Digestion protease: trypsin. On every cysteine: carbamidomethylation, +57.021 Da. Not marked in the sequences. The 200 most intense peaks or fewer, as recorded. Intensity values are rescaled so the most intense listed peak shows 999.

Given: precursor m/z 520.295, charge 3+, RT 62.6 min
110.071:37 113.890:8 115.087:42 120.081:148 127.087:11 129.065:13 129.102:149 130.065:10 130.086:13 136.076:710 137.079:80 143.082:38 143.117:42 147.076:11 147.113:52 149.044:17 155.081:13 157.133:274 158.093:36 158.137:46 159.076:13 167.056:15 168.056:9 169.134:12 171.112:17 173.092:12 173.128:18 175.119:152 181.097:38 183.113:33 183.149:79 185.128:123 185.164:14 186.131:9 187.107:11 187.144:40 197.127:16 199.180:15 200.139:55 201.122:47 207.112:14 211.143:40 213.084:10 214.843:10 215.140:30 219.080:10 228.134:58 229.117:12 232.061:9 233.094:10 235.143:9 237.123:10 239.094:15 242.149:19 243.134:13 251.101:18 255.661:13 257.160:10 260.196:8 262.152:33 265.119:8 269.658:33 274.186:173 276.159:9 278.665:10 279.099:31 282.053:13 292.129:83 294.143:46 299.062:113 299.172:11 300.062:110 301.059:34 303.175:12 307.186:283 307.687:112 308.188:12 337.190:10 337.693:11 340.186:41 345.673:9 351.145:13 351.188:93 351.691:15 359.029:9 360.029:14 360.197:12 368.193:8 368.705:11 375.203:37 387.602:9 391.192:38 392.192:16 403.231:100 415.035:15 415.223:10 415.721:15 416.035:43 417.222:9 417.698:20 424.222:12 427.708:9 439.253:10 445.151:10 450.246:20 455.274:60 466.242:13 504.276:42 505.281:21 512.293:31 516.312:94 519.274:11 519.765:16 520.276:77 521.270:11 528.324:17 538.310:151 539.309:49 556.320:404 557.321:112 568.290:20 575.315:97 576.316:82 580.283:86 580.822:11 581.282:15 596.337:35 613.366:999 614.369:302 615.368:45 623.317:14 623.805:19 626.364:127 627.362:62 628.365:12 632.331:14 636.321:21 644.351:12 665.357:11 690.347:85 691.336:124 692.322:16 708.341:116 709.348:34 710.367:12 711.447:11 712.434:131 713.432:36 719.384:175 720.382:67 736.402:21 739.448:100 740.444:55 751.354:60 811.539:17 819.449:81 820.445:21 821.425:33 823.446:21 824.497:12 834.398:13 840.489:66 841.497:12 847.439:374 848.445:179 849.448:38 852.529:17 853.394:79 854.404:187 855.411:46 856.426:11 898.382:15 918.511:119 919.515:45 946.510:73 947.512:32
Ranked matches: {"RIGGATYQVPIEVR": "99%"}
Modified residues: none; Calculated monoisotopic mass: 1557.8627 Da; Intensity explained: 61%; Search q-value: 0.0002; Neutral mass: 1557.863 Da
What each peak is:
y5 613.366
imm(Y) 136.076
b6 556.320
b8 847.439
y5 isotope 614.369
y5^2+ 307.186
b8 isotope 848.445
b7 719.384
y2 274.186
y1 175.119
b6-H2O 538.310
y6 712.434
a9 918.511
b6 isotope 557.321
y5^2+ isotope 307.687
y3 403.231
y4 516.312
b7-H2O^2+ 351.188
YQ internal 292.129
a8 819.449
imm(Y) isotope 137.079
PI-CO internal 183.149
b9 946.510
b7 isotope 720.382
y7 840.489
b5 455.274
QV internal 228.134
QV-CO internal 200.139
b6-H2O isotope 539.309
EV-CO internal 201.122
a9 isotope 919.515
y5 2nd isotope 615.368
IG-CO internal 143.117
PIE internal 340.186
PI internal 211.143
b8 2nd isotope 849.448
y1-NH3 158.093
y6 isotope 713.432
y5-NH3 596.337
b6-H2O^2+ 269.658
b9 isotope 947.512
IE-CO internal 215.140
a6 528.324
IG internal 171.112
VP internal 197.127
b7-H2O^2+ isotope 351.691
GA internal 129.065
IE internal 243.134
AT-H2O internal 155.081
b8^2+ 424.222
y5^2+ 2nd isotope 308.188
EV internal 229.117
VP-CO internal 169.134
b7^2+ 360.197
y7 isotope 841.497
AT internal 173.092
b2-NH3^2+ 127.087
IGGA internal 299.172
b6^2+ 278.665
VPIE internal 439.253
b8-H2O^2+ 415.223
y2-NH3 257.160
TY-CO internal 237.123
TY internal 265.119